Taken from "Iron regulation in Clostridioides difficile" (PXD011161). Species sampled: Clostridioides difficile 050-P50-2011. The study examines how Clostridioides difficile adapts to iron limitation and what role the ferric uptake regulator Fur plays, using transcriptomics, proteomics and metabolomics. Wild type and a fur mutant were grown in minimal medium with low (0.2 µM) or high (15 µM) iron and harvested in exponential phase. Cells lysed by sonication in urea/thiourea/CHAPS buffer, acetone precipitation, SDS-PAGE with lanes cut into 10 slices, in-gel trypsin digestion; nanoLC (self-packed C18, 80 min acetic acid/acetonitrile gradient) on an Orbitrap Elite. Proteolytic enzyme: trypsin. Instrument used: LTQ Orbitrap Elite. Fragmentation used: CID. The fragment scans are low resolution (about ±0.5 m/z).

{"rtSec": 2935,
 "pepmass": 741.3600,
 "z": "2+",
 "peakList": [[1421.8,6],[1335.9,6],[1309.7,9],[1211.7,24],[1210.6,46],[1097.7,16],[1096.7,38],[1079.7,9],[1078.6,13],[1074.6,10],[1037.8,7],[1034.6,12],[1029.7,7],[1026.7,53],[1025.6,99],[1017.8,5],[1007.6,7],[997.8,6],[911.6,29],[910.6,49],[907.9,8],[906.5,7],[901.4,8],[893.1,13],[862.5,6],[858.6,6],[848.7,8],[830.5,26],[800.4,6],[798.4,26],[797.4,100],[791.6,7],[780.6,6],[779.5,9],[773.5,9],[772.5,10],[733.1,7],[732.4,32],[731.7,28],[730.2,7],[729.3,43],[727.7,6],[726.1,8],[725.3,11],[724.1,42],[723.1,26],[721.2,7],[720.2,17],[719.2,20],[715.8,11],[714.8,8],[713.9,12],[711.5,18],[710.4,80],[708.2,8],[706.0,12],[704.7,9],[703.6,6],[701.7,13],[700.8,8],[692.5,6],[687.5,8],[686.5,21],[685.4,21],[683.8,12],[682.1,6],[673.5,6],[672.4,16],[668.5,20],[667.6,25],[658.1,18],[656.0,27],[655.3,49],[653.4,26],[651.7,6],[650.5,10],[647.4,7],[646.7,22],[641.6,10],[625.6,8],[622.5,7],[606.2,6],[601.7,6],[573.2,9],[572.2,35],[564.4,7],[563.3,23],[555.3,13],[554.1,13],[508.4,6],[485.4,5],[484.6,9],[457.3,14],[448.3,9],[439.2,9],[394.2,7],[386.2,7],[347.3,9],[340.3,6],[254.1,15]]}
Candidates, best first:
1) ATVNADLSFDTAEK, 0.99
Modified residues: none | Mass error: +0.6 ppm | Share of listed intensity explained: 54% | Backbone bonds with an ion: 11 of 13 | Protein match: Flagellar M-ring protein (fliF, A0A9P3U153) | Protein positions: 276-289 | Organism: Clostridioides difficile | Observed mass: 1480.705 Da
Fragment matches: {"y7": 797.4, "y9": 1025.6, "y6": 710.4, "y9+i": 1026.7, "y12^2": 655.3, "y8": 910.6, "y11": 1210.6, "y10": 1096.7, "b6": 572.2, "prec-H2O^2": 732.4, "y8+i": 911.6, "y7+i": 798.4, "y11+i": 1211.7, "y5": 563.3, "b7": 685.4, "y6+i": 711.5, "y10+i": 1097.7, "b3-H2O": 254.1, "b5": 457.3, "b6-NH3": 555.3, "y10-H2O": 1078.6, "b10": 1034.6, "y13^2": 706.0, "b8": 772.5, "y4": 448.3, "y3": 347.3, "b6+i": 573.2, "y12": 1309.7, "b5-H2O": 439.2, "y10-H2O+i": 1079.7, "b9-H2O": 901.4, "y5+i": 564.4, "y9-H2O": 1007.6, "b4": 386.2, "y6-H2O": 692.5}